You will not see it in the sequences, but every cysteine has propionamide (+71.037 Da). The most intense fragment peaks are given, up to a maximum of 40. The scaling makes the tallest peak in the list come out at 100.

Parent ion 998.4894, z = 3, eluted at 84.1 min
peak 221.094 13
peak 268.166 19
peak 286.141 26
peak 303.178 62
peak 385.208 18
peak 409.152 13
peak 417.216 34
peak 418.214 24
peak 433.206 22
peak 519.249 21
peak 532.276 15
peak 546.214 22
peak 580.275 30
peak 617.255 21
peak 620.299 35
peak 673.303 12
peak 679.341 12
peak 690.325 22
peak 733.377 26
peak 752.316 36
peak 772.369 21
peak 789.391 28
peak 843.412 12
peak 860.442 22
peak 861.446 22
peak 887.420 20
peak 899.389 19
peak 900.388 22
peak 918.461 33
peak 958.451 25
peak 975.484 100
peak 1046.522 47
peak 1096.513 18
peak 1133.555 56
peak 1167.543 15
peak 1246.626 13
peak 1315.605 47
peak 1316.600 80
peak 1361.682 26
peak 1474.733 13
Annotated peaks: y2 +QR at 303.178, y4 +TD at 519.249, y5 +T at 620.299, y6 +L at 733.377, y7 +Q at 861.446, y8 +G at 918.461, y9 +G at 975.484, y10 +A at 1046.522, y11 +S at 1133.555, y12 +L at 1246.626, y13 +D at 1361.682, y14 +I at 1474.733, b3 +YMN at 409.152, b6 +PAI at 690.325, b7 +V at 789.391, b8 +A at 860.442, y9-NH3 at 958.451, b6-NH3 at 673.303, b7-NH3 at 772.369, b8-NH3 at 843.412, internal VAP at 268.166, internal PDAFD at 546.214
Candidates:
1. YMNPAIVAPDAFDIIDLSAGGQLTTDQR selected as M+1	0.55

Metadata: Material from Bos taurus was analysed. Peptides were produced with trypsin as the protease. Measurements were performed with Q Exactive HF as the instrument.